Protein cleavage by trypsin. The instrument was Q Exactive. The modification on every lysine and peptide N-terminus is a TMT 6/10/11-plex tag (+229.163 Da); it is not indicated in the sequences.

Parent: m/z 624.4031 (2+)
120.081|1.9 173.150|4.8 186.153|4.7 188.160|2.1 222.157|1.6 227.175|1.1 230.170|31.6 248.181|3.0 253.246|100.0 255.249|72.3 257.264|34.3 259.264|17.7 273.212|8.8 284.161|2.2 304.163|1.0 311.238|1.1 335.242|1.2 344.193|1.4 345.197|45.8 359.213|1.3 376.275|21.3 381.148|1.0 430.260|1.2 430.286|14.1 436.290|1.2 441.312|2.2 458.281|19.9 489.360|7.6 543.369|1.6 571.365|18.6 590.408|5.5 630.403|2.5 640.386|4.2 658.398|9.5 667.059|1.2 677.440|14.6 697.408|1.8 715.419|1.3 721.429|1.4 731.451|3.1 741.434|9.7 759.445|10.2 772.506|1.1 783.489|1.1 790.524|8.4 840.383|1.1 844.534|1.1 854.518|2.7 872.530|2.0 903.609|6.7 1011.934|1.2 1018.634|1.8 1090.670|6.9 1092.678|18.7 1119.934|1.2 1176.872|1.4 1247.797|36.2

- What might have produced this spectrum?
  DILSTIK
Posterior probability: 0.99

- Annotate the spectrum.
  230.170 → intact tag
345.197 → b(1)
376.275 → y(1)
430.286 → a(2)
458.281 → b(2)
489.360 → y(2)
543.369 → a(3)
571.365 → b(3)
590.408 → y(3)
630.403 → a(4)
640.386 → b(4)-H2O
658.398 → b(4)
677.440 → y(4)
731.451 → a(5)
741.434 → b(5)-H2O
759.445 → b(5)
772.506 → y(5)-H2O
790.524 → y(5)
844.534 → a(6)
854.518 → b(6)-H2O
872.530 → b(6)
903.609 → y(6)
1247.797 → p

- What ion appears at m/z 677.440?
  m/z: 677.440 | Ion: y(4) | Description: the last 4 residues (STIK), charge 1+

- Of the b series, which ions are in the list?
  b1, b2, b3, b4, b5 and b6.

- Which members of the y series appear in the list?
  y1, y2, y3, y4, y5 and y6.

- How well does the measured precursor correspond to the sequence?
  The expected m/z is 624.4024, making the error +1.1 ppm.